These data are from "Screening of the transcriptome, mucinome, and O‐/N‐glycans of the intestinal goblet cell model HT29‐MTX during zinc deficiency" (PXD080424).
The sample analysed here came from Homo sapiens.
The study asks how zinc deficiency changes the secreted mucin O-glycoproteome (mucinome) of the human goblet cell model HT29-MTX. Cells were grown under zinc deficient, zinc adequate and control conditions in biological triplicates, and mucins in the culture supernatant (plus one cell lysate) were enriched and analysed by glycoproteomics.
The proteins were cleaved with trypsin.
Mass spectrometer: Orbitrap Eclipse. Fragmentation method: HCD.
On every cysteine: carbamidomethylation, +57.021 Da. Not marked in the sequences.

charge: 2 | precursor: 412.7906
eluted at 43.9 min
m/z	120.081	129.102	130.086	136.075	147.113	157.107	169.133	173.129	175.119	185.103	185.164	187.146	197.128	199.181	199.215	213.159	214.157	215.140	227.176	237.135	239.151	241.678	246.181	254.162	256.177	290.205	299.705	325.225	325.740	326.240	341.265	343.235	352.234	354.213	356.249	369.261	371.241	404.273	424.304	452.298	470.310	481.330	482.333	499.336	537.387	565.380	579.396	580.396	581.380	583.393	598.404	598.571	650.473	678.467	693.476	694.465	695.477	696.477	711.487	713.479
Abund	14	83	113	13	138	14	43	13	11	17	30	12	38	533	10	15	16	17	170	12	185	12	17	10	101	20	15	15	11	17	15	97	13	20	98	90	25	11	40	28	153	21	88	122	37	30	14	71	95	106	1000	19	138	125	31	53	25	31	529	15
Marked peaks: 129.10 = y1-H2O | 130.09 = y1-NH3 | 147.11 = y1 | 239.15 = b2-NH3 | 241.68 = b4^2 | 246.18 = y2 | 256.18 = b2 | 290.21 = b5^2 | 325.23 = y3-H2O | 341.27 = a3 | 343.24 = y3 | 352.23 = b3-NH3 | 369.26 = b3 | 404.27 = parent-NH3^2 | 579.40 = b5 | 650.47 = a6 | 678.47 = b6
Rank 1: RVLIPVK
Est. probability: 45%
Other possibilities: RVIIPVK (confidence 45%)